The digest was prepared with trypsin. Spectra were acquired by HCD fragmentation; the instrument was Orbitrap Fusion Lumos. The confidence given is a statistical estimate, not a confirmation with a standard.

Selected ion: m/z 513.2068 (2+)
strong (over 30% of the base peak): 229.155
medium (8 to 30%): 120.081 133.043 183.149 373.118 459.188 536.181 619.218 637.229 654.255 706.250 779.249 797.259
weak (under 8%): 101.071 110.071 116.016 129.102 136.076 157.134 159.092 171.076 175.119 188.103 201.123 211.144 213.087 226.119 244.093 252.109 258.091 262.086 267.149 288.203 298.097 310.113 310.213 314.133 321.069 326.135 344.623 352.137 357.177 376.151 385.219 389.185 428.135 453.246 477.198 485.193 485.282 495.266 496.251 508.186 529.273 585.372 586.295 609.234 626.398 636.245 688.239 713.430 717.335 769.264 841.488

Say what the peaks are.
229.155: y2, 619.218: b5-H2O, 536.181: b4, 133.043: a1, 797.259: b6, 637.229: b5, 373.118: b3, 779.249: b6-H2O, 508.186: a4, 211.144: y2-H2O, 136.076: immonium Y, 376.151: int. PDY, 769.264: a6, 213.087: int. PD, 262.086: int. TC[Carbamidomethyl], 258.091: b2, 477.198: int. PDYT, 609.234: a5, 389.185: y3

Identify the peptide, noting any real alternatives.
C[Carbamidomethyl]PDYTC[Carbamidomethyl]PI
Match confidence: very likely

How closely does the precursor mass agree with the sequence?
Computed m/z 513.2070, giving -0.3 ppm error.

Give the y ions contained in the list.
y2 and y3.

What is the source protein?
Collagen alpha-1(VI) chain (COL6A1, P12109), residues 815 to 822.

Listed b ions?
b2, b3, b4, b5 and b6.